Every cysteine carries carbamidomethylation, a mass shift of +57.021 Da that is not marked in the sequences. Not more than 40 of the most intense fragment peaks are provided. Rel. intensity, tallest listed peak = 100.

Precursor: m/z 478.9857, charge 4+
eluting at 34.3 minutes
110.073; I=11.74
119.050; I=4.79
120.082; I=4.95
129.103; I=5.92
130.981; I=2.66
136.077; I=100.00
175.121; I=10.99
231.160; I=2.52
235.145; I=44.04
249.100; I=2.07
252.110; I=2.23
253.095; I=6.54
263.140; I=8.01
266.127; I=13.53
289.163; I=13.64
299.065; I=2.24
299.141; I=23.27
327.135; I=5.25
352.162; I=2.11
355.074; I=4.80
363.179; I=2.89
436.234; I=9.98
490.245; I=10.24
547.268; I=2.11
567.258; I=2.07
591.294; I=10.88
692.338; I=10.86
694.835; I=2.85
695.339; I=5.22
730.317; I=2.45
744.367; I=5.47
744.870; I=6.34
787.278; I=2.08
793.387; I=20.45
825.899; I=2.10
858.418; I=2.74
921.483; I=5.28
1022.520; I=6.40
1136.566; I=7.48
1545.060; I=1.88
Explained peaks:
m/z 110.073: immonium H
m/z 136.077: immonium Y
m/z 175.121: y1
m/z 235.145: a2
m/z 252.110: HN internal
m/z 253.095: DH internal
m/z 263.140: b2
m/z 299.141: YY-CO internal
m/z 327.135: YY internal
m/z 352.162: VDH internal
m/z 490.245: y3
m/z 591.294: y4
m/z 692.338: y5
m/z 694.835: y11^2
m/z 744.367: y12^2
m/z 744.870: y12^2+i
m/z 793.387: y6
m/z 825.899: y13^2
m/z 921.483: y7
m/z 1022.520: y8
m/z 1136.566: y9
Peptide candidates:
1. VYYVDHNTKTTTWER	0.99
Error: +1.1 ppm
Organism: Homo sapiens
Observed mass: 1911.914 Da
Order taken from the database: V1-Y2, D5-H6, W13-E14

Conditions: This sample is of Homo sapiens origin. Digestion of the proteins employed trypsin. The spectra were recorded with HCD fragmentation.